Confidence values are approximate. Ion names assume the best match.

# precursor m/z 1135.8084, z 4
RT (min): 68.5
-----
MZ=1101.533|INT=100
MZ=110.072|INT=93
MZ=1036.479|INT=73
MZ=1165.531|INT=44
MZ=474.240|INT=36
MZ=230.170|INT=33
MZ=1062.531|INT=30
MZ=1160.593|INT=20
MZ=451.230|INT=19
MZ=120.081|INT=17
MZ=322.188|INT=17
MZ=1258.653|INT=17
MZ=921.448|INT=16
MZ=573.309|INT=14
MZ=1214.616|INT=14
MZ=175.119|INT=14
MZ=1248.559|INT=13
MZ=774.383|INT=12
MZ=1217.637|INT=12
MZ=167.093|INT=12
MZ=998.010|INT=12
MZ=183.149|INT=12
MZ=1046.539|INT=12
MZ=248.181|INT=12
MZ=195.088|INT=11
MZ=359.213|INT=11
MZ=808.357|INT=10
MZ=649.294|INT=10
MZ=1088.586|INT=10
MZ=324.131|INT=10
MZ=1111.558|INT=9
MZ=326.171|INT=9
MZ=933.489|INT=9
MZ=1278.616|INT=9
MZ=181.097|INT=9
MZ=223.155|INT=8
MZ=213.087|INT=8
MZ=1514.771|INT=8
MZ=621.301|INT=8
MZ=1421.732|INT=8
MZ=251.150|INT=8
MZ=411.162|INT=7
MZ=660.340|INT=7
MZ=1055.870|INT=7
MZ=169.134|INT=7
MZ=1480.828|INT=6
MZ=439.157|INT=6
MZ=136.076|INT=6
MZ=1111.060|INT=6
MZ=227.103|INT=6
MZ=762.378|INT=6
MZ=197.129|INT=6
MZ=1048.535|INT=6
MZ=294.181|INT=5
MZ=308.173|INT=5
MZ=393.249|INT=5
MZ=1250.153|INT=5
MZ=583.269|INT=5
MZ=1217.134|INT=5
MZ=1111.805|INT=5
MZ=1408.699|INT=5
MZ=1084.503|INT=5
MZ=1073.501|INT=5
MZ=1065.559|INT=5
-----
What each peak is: 1101.533 [y9-CH4SO], 110.072 [imm. H], 1036.479 [b7], 1165.531 [y9], 474.240 [b2], 230.170 [cleaved tag], 1062.531 [b14²⁺], 1160.593 [b16²⁺], 451.230 [y3], 120.081 [imm. F], 322.188 [y2], 1258.653 [b18-H3PO4²⁺], 921.448 [b6], 573.309 [b3], 1214.616 [y10-CH4SO], 175.119 [y1], 1248.559 [b9], 774.383 [b5], 1217.637 [b17²⁺ M+1], 167.093 [internal GH-CO], 998.010 [b13²⁺], 195.088 [internal GH], 359.213 [b1], 808.357 [y6], 649.294 [internal PIDEGH], 324.131 [internal EGH], 1111.558 [y19-H3PO4²⁺], 326.171 [internal EPV], 933.489 [b12²⁺], 1278.616 [y10], 223.155 [internal HL-CO], 213.087 [internal DP], 251.150 [internal HL], 660.340 [b4], 169.134 [internal PV-CO], 439.157 [internal DEGH], 1111.060 [b15²⁺], 227.103 [internal EP], 197.129 [internal PV], 308.173 [internal GHL], 583.269 [y9²⁺], 1217.134 [b17²⁺], 1408.699 [y12-CH4SO]
Top hit: [+229.1629]-EDVSNFDPDFIK[+229.1629]EEPVLT[+79.9663]PIDEGHLPM[+15.9949]INQDEFR
Probability: 0.99
Mods: a TMT 6/10/11-plex tag on the N-terminus, a TMT 6/10/11-plex tag on K12, phosphorylation on T18 and oxidation on M27 | Intensity explained: 84% | From protein: Protein kinase C eta type (Prkch, P23298) | Location: 639-672 | Precursor neutral mass: 4539.204 Da

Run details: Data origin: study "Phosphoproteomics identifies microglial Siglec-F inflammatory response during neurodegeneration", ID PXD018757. Biological source: Mus musculus. The sample: method: TMT labelled, phosphopeptide enrichment, LC-MS/MS. Proteins were cut into peptides with trypsin. The data were collected using HCD fragmentation.